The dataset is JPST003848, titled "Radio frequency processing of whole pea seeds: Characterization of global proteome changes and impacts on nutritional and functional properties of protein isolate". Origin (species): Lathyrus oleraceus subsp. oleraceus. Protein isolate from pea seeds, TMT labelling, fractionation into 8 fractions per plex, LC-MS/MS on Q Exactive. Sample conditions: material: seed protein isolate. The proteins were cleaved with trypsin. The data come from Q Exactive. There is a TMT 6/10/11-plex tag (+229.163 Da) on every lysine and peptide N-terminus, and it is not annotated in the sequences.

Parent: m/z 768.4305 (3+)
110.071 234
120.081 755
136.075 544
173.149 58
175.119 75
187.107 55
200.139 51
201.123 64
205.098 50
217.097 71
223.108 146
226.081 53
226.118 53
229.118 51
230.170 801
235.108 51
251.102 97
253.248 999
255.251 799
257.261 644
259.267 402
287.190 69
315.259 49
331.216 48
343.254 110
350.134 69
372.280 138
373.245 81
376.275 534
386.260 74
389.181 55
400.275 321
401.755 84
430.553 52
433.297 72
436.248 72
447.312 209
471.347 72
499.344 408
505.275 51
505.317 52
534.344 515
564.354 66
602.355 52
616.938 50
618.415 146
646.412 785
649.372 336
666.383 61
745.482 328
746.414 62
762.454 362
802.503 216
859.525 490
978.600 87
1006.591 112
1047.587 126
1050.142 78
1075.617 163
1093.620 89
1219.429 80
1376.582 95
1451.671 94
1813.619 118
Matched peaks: 376.275: y1, 447.312: y2, 534.344: y3, 649.372: y4, 762.454: y5, 1047.587: y8, 287.190: b1, 400.275: b2, 499.344: b3, 646.412: b4, 745.482: b5, 802.503: b6, 859.525: b7, 1006.591: b8, 1093.620: b9, 1075.617: b9-H2O, 372.280: a2, 471.347: a3, 618.415: a4, 978.600: a8, 201.123: internal LD-CO, 205.098: internal GF, 217.097: internal FS-H2O, 223.108: internal SY-CO, 229.118: internal LD, 235.108: internal FS, 251.102: internal SY, 350.134: internal YAD, 120.081: Imm-F, 136.075: Imm-Y, 230.170: tag ion
Peptide: GIVFVGGFSYADVLDSAK (0.99)
Mods: only the fixed ones
Chemical formula: C102[13C]8H169N21[15N]2O30
Theoretical neutral mass: 2302.2615 Da
Error: +3.6 ppm
Matched intensity: 62%
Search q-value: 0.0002
From protein: phosphoribosylformylglycinamidine synthase (KIW84_070666, A0A9D4VG90)
Residues: 1188-1205